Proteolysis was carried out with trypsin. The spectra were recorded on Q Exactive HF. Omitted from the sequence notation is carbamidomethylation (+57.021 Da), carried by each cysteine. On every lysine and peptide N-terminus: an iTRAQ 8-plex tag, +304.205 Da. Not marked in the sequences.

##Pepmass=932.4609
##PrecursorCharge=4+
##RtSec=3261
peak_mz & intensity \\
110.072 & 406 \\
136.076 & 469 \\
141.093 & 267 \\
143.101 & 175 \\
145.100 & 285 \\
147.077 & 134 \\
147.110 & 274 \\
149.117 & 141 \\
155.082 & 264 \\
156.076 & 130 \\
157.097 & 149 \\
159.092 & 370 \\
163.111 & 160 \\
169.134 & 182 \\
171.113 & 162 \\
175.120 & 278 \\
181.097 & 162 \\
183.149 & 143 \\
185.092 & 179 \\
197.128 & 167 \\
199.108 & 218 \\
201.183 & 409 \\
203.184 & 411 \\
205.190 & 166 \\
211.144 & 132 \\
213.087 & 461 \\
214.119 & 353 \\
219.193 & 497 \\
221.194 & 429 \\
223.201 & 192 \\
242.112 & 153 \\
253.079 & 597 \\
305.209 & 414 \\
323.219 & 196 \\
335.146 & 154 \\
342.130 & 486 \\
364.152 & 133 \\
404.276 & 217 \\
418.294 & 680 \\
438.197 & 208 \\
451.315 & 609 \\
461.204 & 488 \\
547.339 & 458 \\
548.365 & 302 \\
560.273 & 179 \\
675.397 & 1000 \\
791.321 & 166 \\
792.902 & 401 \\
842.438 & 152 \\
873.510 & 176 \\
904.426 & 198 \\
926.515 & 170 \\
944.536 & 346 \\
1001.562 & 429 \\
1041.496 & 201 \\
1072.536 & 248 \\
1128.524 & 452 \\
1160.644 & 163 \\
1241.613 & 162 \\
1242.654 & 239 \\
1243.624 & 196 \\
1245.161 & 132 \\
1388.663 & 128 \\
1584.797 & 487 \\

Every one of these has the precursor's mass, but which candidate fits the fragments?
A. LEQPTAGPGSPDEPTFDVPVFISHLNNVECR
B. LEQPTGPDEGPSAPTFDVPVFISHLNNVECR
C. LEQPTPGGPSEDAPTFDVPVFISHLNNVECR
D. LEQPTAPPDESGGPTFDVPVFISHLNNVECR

A. b and y ions that find a matching peak: 18 for A, 15 for B, 15 for C and 16 for D.

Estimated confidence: confident
Fragment annotation: 110.072 -> imm(H) | 175.120 -> y1 | 242.112 -> PGS internal | 335.146 -> y2 | 342.130 -> PDE internal | 364.152 -> TFD internal | 418.294 -> b1 | 461.204 -> PTFD internal | 547.339 -> b2 | 560.273 -> PTFDV internal | 675.397 -> b3 | 792.902 -> y13 2+ | 842.438 -> y14 2+ | 873.510 -> b5 | 904.426 -> y7 | 926.515 -> b6-H2O | 944.536 -> b6 | 1001.562 -> b7 | 1041.496 -> y8 | 1072.536 -> y18 2+ | 1128.524 -> y9 | 1241.613 -> y10 | 1242.654 -> b10 | 1388.663 -> y11 | 1584.797 -> y13